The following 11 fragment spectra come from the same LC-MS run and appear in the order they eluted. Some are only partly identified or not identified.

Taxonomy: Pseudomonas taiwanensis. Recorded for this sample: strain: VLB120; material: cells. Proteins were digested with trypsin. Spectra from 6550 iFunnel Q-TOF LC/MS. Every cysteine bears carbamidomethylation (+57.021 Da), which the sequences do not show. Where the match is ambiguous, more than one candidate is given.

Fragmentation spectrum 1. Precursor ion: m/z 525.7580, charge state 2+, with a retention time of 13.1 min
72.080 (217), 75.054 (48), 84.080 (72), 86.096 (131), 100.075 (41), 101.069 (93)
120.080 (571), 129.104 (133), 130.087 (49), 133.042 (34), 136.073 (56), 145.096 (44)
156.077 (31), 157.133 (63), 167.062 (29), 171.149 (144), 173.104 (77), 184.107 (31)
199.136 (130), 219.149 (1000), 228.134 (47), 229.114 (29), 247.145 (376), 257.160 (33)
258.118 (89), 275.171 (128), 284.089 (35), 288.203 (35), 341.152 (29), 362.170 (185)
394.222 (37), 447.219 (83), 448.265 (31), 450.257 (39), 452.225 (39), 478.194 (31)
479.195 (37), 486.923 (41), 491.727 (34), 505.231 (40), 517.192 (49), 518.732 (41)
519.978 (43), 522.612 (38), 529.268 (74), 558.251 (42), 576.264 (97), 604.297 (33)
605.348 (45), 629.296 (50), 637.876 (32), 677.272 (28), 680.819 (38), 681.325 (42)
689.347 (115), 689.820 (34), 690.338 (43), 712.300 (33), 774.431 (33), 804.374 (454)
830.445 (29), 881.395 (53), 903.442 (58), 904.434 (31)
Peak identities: [(72.08, "imm. V"), (84.08, "imm. K-NH3"), (86.10, "imm. L/I"), (120.08, "imm. F"), (129.10, "y1-H2O"), (130.09, "y1-NH3"), (219.15, "a2"), (247.15, "b2"), (257.16, "y2-H2O"), (275.17, "y2"), (362.17, "b3"), (447.22, "y4"), (452.23, "y8++"), (558.25, "y5-H2O"), (576.26, "y5"), (604.30, "b5"), (689.35, "y6"), (804.37, "y7"), (903.44, "y8")]
Peptide candidates:
- FVDLEGDQK (99%)
Source protein: Glutamate synthase large subunit (gltB, A0ABR6V2D0); Position in protein: 756-764; Observed mass: 1049.501 Da; Order not fixed by the main ion series: G6-D7, Q8-K9

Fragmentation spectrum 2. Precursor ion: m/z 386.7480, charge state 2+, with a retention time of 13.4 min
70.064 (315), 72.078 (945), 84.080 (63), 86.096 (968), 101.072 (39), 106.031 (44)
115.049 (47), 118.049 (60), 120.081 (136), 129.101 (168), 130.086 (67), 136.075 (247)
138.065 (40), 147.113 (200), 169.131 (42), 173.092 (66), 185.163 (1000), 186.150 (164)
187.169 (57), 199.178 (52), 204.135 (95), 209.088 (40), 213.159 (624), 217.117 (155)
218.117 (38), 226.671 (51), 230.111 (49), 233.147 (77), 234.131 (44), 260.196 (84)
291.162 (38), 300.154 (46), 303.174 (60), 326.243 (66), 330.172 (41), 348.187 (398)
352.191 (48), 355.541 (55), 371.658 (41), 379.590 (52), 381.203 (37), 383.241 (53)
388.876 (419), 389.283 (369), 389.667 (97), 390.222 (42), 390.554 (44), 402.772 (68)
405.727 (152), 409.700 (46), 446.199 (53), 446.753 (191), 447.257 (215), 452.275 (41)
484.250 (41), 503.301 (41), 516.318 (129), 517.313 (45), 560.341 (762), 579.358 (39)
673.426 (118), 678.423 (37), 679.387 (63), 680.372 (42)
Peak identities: [(72.08, "imm. V"), (84.08, "imm. K-NH3"), (86.10, "imm. L/I"), (129.10, "y1-H2O"), (130.09, "y1-NH3"), (147.11, "y1"), (185.16, "a2"), (204.14, "y2"), (213.16, "b2"), (291.16, "y3"), (326.24, "b3"), (330.17, "y4-H2O"), (348.19, "y4"), (447.26, "y5"), (560.34, "y6"), (673.43, "y7")]
Peptide candidates:
- VLLVGSGK (99%)
Source protein: Probable cytosol aminopeptidase (pepA, A0A7L9GI73); Position in protein: 73-80; Observed mass: 771.481 Da; Order not fixed by the main ion series: none

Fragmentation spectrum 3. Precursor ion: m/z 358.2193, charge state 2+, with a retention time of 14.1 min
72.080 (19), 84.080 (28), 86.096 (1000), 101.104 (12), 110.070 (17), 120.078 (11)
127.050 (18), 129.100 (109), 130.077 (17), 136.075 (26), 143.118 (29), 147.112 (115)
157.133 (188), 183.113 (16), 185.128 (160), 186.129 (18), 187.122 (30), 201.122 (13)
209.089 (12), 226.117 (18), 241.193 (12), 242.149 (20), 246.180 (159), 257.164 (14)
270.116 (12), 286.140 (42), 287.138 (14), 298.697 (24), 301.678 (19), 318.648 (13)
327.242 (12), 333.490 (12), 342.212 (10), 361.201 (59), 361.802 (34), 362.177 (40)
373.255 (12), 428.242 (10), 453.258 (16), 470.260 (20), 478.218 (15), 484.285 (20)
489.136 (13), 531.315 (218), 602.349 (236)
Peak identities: [(72.08, "imm. V"), (84.08, "imm. K-NH3"), (86.10, "imm. L/I"), (147.11, "y1"), (157.13, "a2"), (185.13, "b2"), (242.15, "b3"), (246.18, "y2"), (286.14, "internal-GLD"), (301.68, "y6++"), (470.26, "b5"), (531.32, "y5"), (602.35, "y6")]
Peptide candidates:
- IAGLDVK (99%)
Source protein: Chaperone protein DnaK (dnaK, A0A7L9GL66); Position in protein: 160-166; Observed mass: 714.424 Da; Order not fixed by the main ion series: L4-D5

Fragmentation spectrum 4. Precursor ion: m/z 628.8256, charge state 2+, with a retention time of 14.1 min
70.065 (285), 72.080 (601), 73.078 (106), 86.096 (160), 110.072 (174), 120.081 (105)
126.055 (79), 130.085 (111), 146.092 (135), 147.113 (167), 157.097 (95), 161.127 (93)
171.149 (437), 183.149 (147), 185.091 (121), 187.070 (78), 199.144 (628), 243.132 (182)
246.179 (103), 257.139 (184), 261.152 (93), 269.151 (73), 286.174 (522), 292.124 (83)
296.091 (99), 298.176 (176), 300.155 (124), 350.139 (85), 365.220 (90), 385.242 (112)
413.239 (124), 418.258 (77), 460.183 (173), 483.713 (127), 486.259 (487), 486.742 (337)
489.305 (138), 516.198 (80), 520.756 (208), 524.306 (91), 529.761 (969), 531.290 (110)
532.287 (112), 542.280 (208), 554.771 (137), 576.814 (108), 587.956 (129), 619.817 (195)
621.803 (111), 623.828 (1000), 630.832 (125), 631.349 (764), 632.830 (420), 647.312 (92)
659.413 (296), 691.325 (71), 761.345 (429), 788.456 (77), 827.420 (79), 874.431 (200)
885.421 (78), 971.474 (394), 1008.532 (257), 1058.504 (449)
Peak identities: [(70.07, "imm. P"), (72.08, "imm. V"), (86.10, "imm. L/I"), (157.10, "internal-SP-CO"), (171.15, "a2"), (185.09, "internal-SP"), (199.14, "b2"), (286.17, "b3"), (298.18, "internal-SPI"), (365.22, "b4-H2O"), (520.76, "y10-H2O++"), (529.76, "y10++"), (531.29, "y5"), (619.82, "precursor-H2O++"), (761.35, "y7"), (827.42, "b8"), (874.43, "y8"), (971.47, "y9"), (1058.50, "y10")]
Peptide candidates:
- VVSPIDDTPASR (99%)
Observed mass: 1255.637 Da; Order not fixed by the main ion series: P9-R12

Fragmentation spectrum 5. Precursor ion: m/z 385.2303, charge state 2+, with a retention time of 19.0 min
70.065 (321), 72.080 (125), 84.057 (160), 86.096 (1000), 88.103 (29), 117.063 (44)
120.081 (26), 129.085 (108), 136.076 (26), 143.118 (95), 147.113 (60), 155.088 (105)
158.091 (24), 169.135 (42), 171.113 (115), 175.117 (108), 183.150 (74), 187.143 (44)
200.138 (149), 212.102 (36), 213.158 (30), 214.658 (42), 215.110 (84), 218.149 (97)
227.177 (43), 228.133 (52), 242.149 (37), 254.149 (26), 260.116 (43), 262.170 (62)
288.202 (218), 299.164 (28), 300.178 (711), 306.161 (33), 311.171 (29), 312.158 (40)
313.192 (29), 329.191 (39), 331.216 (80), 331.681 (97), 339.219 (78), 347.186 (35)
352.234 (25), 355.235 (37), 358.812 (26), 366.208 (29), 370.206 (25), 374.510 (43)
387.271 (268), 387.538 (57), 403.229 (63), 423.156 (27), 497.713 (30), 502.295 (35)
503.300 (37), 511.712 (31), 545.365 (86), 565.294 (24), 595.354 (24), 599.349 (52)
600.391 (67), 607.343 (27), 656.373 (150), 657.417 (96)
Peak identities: [(70.07, "imm. P"), (72.08, "imm. V"), (86.10, "imm. L/I"), (143.12, "a2"), (158.09, "y1-NH3"), (171.11, "b2"), (175.12, "y1"), (254.15, "internal-GPV"), (288.20, "y2"), (300.18, "y5++"), (403.23, "y3"), (502.30, "y4"), (595.35, "b6"), (599.35, "y5"), (656.37, "y6")]
Peptide candidates:
- LGPVDLR (99%)
Observed mass: 768.446 Da; Order not fixed by the main ion series: none

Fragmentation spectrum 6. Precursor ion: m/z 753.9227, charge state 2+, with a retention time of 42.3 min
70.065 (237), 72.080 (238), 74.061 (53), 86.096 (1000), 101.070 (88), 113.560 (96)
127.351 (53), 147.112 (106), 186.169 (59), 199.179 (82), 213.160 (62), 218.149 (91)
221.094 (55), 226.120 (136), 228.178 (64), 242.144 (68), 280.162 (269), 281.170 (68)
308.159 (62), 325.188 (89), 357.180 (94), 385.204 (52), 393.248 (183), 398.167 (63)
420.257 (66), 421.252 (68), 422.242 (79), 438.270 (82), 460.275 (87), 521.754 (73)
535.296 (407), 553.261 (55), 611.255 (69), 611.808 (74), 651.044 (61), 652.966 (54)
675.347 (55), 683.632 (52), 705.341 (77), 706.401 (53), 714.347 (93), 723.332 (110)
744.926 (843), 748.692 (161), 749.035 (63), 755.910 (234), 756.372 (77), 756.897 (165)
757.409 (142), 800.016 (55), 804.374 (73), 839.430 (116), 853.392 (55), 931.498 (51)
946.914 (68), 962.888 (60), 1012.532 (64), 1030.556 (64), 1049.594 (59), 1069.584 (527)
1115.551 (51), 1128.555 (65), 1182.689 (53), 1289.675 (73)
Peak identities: [(70.07, "imm. P"), (72.08, "imm. V"), (86.10, "imm. L/I"), (101.07, "a1"), (147.11, "y1"), (213.16, "internal-VL"), (218.15, "y2"), (226.12, "b2"), (308.16, "b3-NH3"), (325.19, "b3"), (398.17, "internal-PGDQ"), (420.26, "b4-H2O"), (438.27, "b4"), (460.28, "y4"), (535.30, "y10++"), (744.93, "precursor-H2O++"), (1030.56, "b10-NH3"), (1069.58, "y10")]
Peptide candidates:
- QPVLPGDQLVLEAK (90%)
Source protein: 3-hydroxyacyl-[acyl-carrier-protein] dehydratase FabZ (fabZ, A0A7L9GMF5); Position in protein: 99-112; Observed mass: 1505.831 Da; Order not fixed by the main ion series: Q1-P2, P5-V10, L11-E12

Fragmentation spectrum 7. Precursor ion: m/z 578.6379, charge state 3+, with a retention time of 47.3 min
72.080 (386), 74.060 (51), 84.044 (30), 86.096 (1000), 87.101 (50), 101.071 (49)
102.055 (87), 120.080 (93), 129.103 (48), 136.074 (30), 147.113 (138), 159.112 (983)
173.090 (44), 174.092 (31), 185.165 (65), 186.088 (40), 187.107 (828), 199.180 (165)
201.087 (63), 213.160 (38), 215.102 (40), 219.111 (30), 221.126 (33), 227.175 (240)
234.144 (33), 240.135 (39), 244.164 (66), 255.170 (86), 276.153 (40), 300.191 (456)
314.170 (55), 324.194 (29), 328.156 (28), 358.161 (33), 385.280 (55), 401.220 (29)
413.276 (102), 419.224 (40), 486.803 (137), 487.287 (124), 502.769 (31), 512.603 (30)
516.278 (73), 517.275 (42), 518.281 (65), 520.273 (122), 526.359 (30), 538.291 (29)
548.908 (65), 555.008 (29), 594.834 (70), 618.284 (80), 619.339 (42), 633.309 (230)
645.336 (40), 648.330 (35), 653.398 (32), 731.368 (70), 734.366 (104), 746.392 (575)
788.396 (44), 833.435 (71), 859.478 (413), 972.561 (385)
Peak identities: [(72.08, "imm. V"), (74.06, "y1++"), (84.04, "imm. E-H2O"), (86.10, "imm. L/I"), (87.10, "imm. L/I M+1"), (101.07, "imm. Q"), (102.06, "imm. E"), (120.08, "imm. F"), (129.10, "y1-H2O"), (147.11, "y1"), (173.09, "a2"), (201.09, "b2"), (234.14, "y2"), (314.17, "b3"), (419.22, "y4"), (520.27, "y5"), (619.34, "y6"), (734.37, "y7"), (788.40, "b8"), (833.44, "y8")]
Peptide candidates:
- AELFAAGQLVDVTGQSK (99%)
Source protein: Large ribosomal subunit protein uL3 (rplC, A0ABR6VE40); Position in protein: 98-114; Observed mass: 1732.892 Da; Order not fixed by the main ion series: A1-E2, F4-Q8, G14-Q15

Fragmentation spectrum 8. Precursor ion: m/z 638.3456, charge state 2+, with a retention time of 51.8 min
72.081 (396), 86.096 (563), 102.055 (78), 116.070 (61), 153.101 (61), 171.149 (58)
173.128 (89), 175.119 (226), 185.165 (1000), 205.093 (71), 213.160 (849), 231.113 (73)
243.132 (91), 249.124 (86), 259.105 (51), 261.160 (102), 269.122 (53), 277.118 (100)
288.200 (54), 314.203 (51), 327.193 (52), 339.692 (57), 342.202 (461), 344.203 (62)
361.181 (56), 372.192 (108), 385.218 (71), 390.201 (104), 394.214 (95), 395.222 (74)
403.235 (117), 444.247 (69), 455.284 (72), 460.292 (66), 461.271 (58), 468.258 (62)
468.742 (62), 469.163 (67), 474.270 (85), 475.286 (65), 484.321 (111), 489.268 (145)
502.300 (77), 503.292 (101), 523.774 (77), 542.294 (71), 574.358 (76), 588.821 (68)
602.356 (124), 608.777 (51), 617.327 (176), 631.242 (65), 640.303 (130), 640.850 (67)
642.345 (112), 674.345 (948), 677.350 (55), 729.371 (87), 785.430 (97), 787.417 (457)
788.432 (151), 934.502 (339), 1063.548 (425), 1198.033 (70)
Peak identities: [(72.08, "imm. V"), (86.10, "imm. L/I"), (102.06, "imm. E"), (175.12, "y1"), (185.17, "a2"), (213.16, "b2"), (243.13, "internal-LE"), (249.12, "internal-EF-CO"), (261.16, "internal-FL"), (277.12, "internal-EF"), (288.20, "y2"), (314.20, "a3"), (342.20, "b3"), (372.19, "internal-LEF-H2O"), (385.22, "y7-H2O++"), (390.20, "internal-LEF"), (394.21, "y7++"), (489.27, "b4"), (502.30, "y4"), (574.36, "a5"), (588.82, "y10++"), (602.36, "b5"), (617.33, "y5"), (674.35, "y6"), (787.42, "y7"), (934.50, "y8"), (1063.55, "y9")]
Peptide candidates:
- VLEFLGDDVIR (99%)
Source protein: Arginine--tRNA ligase (argS, A0ABR6V2W7); Position in protein: 150-160; Observed mass: 1274.677 Da; Order not fixed by the main ion series: D8-V9

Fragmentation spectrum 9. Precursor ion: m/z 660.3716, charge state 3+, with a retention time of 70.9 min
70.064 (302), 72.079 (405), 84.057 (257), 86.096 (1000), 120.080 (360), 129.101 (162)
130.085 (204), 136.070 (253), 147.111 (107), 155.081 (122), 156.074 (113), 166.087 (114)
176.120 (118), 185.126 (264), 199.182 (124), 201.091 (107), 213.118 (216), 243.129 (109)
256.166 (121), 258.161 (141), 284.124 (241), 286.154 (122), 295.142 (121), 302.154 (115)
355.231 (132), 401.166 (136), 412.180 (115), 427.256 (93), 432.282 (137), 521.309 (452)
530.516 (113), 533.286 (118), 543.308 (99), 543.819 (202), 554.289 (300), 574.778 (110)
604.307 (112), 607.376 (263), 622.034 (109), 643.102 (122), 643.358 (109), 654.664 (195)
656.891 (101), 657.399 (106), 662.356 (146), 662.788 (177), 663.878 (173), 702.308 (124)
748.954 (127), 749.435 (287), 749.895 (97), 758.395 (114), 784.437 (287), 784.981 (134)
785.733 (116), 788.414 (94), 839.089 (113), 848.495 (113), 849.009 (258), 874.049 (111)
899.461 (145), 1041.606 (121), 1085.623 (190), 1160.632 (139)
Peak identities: [(70.06, "imm. P"), (72.08, "imm. V"), (86.10, "imm. L/I"), (129.10, "y1-H2O"), (130.09, "y1-NH3"), (147.11, "y1"), (256.17, "internal-AAL"), (284.12, "b3"), (355.23, "internal-AALV"), (412.18, "b4"), (432.28, "y4"), (543.31, "y11++"), (543.82, "b11-H2O++"), (622.03, "y19+++"), (656.89, "y13++"), (657.40, "y13++ M+1"), (748.95, "y15++"), (848.50, "y17++"), (1085.62, "y11")]
Peptide candidates:
- DPAQAALVKPISDAVAALTK (90%)
Observed mass: 1978.093 Da; Order not fixed by the main ion series: P2-A3, A6-L7, V8-K9, P10-A16, A17-T19

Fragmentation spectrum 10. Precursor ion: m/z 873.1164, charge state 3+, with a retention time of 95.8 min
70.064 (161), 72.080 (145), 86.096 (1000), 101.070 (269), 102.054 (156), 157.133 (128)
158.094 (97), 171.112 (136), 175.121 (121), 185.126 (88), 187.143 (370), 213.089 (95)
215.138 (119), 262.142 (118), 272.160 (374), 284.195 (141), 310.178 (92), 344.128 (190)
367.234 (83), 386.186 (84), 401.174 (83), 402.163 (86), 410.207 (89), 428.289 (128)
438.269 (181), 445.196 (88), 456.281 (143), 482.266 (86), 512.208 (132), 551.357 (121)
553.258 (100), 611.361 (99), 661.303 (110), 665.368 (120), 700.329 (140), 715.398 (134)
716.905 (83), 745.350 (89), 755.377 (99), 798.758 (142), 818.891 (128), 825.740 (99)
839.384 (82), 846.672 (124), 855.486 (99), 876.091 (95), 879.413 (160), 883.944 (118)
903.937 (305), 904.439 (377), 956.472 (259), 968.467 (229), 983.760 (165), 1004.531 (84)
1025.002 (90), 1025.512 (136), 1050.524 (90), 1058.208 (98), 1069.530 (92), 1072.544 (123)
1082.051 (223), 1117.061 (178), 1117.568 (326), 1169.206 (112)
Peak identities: [(86.10, "imm. L/I"), (102.05, "imm. E"), (158.09, "y1-NH3"), (175.12, "y1"), (187.14, "a2"), (215.14, "b2"), (272.16, "b3"), (284.20, "internal-LGL"), (367.23, "b4-H2O"), (428.29, "a5"), (438.27, "b5-H2O"), (445.20, "internal-LSDE"), (456.28, "b5"), (551.36, "b6-H2O"), (661.30, "y5"), (818.89, "y14++"), (879.41, "y7"), (903.94, "y16++"), (904.44, "y16++ M+1"), (968.47, "y17++"), (1025.00, "y18++"), (1025.51, "y18++ M+1"), (1072.54, "y19-H2O++"), (1117.06, "y20++"), (1117.57, "y20++ M+1")]
Peptide candidates:
- TLGLALLEGLSDEEALLAFGEHYR (90%)
Source protein: HopJ type III effector protein (HU747_18935, A0ABR6VB04); Position in protein: 54-77; Observed mass: 2616.327 Da; Order not fixed by the main ion series: T1-L2, G9-L10, S11-L17, A18-F19, G20-Y23

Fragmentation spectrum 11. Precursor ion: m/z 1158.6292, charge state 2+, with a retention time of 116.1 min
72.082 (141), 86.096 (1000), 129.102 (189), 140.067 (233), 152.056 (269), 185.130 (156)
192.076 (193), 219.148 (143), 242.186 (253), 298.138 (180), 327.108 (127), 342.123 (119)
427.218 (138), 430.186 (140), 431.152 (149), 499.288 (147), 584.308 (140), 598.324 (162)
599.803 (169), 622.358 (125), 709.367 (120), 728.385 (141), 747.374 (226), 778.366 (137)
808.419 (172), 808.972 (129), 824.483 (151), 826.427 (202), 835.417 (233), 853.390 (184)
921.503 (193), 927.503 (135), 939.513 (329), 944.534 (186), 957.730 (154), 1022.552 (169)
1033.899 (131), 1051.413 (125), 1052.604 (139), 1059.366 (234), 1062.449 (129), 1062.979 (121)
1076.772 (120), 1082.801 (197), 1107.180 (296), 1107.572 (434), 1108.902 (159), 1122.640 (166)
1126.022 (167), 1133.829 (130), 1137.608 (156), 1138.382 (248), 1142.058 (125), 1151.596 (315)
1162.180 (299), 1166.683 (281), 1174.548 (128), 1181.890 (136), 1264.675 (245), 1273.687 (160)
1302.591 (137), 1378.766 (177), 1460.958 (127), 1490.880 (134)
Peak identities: [(86.10, "imm. L/I"), (129.10, "y1-H2O"), (598.32, "b7"), (808.42, "y7"), (826.43, "b9"), (921.50, "y8"), (939.51, "b10"), (1022.55, "y9"), (1052.60, "b11"), (1151.60, "y10"), (1264.68, "y11")]
Peptide candidates:
- GLIEGGADLLLIETIFDTLNAK (45%)
- GLIEGGADLILIETIFDTLNAK (45%)
Leucine and isoleucine cannot be told apart here.
Observed mass: 2315.244 Da